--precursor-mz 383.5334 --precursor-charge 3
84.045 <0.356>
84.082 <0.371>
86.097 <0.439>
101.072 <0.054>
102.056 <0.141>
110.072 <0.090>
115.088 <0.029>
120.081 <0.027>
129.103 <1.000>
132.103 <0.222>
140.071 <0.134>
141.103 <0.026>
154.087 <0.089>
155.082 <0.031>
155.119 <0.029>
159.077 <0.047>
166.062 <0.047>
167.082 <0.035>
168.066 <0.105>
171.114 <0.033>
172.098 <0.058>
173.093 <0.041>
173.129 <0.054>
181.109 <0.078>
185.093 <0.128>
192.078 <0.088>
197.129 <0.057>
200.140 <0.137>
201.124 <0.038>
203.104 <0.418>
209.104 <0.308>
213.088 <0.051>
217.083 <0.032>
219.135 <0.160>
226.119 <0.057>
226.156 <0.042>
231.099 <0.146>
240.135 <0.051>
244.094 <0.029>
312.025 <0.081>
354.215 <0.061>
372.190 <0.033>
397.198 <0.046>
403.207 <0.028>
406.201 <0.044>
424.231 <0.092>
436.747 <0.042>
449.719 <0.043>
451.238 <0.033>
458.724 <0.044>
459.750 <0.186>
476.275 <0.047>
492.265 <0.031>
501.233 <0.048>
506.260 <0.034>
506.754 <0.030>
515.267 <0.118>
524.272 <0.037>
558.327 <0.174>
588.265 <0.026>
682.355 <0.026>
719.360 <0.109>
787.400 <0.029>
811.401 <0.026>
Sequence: TEAKNEKESL, very strong, 99%
Modifications: none; Formula: C47H81N13O20; Monoisotopic mass: 1147.5721 Da; Explained intensity: 45%; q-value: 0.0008; Source protein: Chromodomain-helicase-DNA-binding protein 6 (CHD6, Q8TD26); Protein positions: 1034-1043
Annotated peaks:
86.097 → imm L/I
203.104 → a2
84.082 → imm K-NH3
84.045 → imm E-H2O
132.103 → y1
459.750 → y8^2
219.135 → y2
231.099 → b2
102.056 → imm E
515.267 → y9-H2O^2
719.360 → y6
424.231 → y7^2
213.088 → b2-H2O
501.233 → NEKE internal
476.275 → y4
201.124 → y2-H2O
524.272 → y9^2
372.190 → KNE internal
451.238 → y8-NH3^2

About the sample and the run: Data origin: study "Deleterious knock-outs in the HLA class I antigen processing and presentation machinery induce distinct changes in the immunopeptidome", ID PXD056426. Species of origin: Homo sapiens. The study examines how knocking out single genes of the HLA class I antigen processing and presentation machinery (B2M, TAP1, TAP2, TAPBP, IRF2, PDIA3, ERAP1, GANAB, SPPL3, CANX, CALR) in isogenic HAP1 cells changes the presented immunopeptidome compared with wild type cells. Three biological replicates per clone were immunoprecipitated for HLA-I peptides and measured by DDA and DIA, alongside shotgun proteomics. Recorded for this sample: strain: HAP1; material: cultured cells; extract: HLA class I immunopeptides (W6/32 immunoprecipitation). Proteolytic digestion was not part of the sample preparation. The spectra come from Q Exactive HF, and fragmentation was by HCD.